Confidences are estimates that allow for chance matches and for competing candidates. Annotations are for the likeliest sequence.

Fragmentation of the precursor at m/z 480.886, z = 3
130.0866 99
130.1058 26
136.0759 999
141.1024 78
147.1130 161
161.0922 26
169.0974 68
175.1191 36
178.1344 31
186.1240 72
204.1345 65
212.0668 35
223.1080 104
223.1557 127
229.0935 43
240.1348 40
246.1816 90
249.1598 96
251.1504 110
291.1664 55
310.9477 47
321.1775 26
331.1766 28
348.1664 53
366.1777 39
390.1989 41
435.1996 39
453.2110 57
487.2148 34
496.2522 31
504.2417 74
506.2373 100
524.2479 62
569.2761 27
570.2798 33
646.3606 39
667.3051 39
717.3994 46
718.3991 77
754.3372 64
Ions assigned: 147.1130 (y1+) | 390.1989 (y3+) | 504.2417 (y4+) | 667.3051 (y5+) | 754.3372 (y6+) | 251.1504 (b2+) | 366.1777 (b3+) | 453.2110 (b4+) | 524.2479 (b5+) | 130.0866 (y1-NH3+) | 487.2148 (y4-NH3+) | 348.1664 (b3-H2O+) | 435.1996 (b4-H2O+) | 506.2373 (b5-H2O+) | 223.1557 (a2+) | 496.2522 (a5+) | 229.0935 (NN internal) | 136.0759 (immonium Y)
What it could be:
- HIDSAYSYNNEK (confidence 99%)
Mods: none
Calculated mass: 1439.6317 Da
Matched intensity: 65%
Backbone bonds with an ion: 9 of 11
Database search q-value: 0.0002
Source protein: Aldo-keto reductase family 1 member C23-like protein (PGFS, Q6W8P9)
Protein positions: 48-59
Protein's organism: Equus caballus
Measured neutral mass: 1439.636 Da
Order taken from the database: H1-I2, N10-E11

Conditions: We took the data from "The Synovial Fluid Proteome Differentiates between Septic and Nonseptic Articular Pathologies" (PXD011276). Species sampled: Equus caballus. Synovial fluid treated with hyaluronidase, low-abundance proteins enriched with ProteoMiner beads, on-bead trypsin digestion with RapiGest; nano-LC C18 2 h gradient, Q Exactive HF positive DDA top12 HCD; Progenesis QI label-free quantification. Experimental condition: material: synovial fluid; health: healthy; collection: post mortem, abattoir; extract: ProteoMiner low-abundance protein enrichment, on-bead tryptic digest. enzyme=trypsin.